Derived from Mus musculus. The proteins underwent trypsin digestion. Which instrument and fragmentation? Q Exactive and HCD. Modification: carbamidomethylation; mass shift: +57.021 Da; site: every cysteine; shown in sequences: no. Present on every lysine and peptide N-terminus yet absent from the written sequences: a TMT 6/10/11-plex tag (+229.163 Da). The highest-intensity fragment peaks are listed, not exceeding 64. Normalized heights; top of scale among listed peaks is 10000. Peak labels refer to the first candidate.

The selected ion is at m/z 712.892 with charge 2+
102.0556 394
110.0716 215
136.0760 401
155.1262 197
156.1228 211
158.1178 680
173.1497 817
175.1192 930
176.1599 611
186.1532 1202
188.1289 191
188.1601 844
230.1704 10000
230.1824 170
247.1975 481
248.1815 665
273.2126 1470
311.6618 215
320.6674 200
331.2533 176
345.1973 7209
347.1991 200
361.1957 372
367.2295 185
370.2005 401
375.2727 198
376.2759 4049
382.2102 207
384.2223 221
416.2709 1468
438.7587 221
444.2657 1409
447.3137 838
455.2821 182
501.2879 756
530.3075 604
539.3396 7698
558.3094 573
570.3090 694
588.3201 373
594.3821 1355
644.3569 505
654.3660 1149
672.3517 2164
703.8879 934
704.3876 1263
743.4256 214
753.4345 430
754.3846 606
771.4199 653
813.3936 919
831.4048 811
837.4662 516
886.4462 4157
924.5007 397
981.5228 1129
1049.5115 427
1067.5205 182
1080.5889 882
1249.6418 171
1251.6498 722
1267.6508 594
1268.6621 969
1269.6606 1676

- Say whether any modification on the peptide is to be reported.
  Nope.

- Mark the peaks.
  376.28 [y1], 539.34 [y2], 654.37 [y3], 753.43 [y4], 924.50 [y6], 981.52 [y7], 1080.59 [y8], 345.20 [b1], 444.27 [b2], 501.29 [b3], 558.31 [b4], 672.35 [b5], 771.42 [b6], 886.45 [b7], 1049.51 [b8], 416.27 [a2], 644.36 [a5], 743.43 [a6], 703.89 [parent-H2O++], 136.08 [imm Y], 230.17 [tag ion], 704.39 [parent-H2O++ 13C]

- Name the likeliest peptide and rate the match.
  DVGGNVDYK - 99%

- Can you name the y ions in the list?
  y1, y2, y3, y4, y6, y7 and y8.

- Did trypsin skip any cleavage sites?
  Missed cleavages: none.

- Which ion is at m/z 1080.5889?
  The peak at m/z 1080.5889 comes from y8, that is, the last 8 residues (VGGNVDYK), charge 1+.

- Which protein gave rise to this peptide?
  Myosin regulatory light chain 11 (Myl11, P97457), residues 146 to 154; it is shared, with other genes numbering 1.